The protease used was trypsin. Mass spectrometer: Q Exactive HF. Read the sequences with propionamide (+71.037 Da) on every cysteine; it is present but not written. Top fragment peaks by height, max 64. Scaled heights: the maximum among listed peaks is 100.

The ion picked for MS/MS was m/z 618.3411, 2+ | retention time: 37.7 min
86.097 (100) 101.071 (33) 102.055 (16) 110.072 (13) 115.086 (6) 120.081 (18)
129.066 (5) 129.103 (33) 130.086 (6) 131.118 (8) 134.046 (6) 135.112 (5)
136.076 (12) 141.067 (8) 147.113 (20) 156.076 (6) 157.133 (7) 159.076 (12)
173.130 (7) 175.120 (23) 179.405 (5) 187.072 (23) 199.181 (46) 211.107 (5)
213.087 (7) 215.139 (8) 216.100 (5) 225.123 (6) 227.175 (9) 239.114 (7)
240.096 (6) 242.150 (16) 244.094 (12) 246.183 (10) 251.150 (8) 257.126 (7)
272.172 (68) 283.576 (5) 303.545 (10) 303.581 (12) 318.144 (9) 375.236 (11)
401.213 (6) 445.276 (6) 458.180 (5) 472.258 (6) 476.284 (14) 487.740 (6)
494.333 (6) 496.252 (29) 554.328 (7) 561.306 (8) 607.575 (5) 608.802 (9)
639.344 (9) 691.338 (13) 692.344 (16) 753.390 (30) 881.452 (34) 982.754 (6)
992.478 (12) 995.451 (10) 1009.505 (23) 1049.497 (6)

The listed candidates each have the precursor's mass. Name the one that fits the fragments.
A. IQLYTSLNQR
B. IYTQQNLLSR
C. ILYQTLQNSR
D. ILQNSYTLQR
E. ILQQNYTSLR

Option E.

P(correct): 99%
Explained peaks: 175.120 = y1, 375.236 = y3, 476.284 = y4, 639.344 = y5, 753.390 = y6, 881.452 = y7, 1009.505 = y8, 227.175 = b2, 992.478 = y8-NH3, 496.252 = y8-H2O 2+, 199.181 = a2, 86.097 = immonium L/I, 101.071 = immonium Q, 136.076 = immonium Y